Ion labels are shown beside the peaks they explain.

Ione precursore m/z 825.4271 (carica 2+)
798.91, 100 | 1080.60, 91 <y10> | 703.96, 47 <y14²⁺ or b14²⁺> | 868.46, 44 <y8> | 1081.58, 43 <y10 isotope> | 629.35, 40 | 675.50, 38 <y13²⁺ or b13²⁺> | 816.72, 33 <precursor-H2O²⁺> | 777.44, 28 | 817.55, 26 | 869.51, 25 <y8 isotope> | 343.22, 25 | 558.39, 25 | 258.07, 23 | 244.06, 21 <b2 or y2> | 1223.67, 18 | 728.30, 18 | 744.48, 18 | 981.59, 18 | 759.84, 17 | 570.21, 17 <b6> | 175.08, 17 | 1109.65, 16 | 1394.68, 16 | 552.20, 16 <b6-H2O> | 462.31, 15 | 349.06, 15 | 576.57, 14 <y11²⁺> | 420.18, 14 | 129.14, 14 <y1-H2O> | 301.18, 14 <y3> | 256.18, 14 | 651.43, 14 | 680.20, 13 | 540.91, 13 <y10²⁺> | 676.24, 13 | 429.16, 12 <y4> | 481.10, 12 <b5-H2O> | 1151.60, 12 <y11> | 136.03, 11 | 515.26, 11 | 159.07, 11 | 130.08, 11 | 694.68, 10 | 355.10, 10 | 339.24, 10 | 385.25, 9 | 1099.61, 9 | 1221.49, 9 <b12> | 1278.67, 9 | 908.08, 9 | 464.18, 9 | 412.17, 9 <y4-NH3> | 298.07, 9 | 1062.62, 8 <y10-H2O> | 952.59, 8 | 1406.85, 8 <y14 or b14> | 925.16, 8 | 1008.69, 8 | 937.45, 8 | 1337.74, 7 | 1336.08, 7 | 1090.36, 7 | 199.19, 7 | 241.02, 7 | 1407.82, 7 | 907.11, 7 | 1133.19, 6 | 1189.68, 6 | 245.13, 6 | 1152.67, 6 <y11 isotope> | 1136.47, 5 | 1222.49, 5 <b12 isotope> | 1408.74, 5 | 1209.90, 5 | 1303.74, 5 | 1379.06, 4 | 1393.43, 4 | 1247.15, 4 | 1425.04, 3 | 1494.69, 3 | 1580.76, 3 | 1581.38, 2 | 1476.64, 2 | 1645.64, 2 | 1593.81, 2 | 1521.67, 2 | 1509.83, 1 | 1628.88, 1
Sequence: DQGPTAPDPLKTQGPK (0.99)
Theoretical neutral mass: 1648.8420 Da
Bond coverage: 5 of 15
Taxon: Mus musculus

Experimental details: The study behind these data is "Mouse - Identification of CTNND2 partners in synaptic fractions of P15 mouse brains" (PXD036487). organism=Mus musculus. The study seeks binding partners of the synaptic protein CTNND2 (delta-catenin) in developing synapses. Synaptic membrane fractions from postnatal day 15 mouse brains were immunoprecipitated with an anti-CTNND2 antibody or control rabbit IgG, and the bound proteins were identified by LC-MS/MS. Conditions of this sample: strain: Swiss; material: brain synaptic membrane fraction; time: postnatal day 15. The protein sample was treated with trypsin for digestion. Acquisition details: instrument Orbitrap Fusion, fragmentation HCD. Low-resolution MS/MS; allow 0.5 m/z on fragment masses.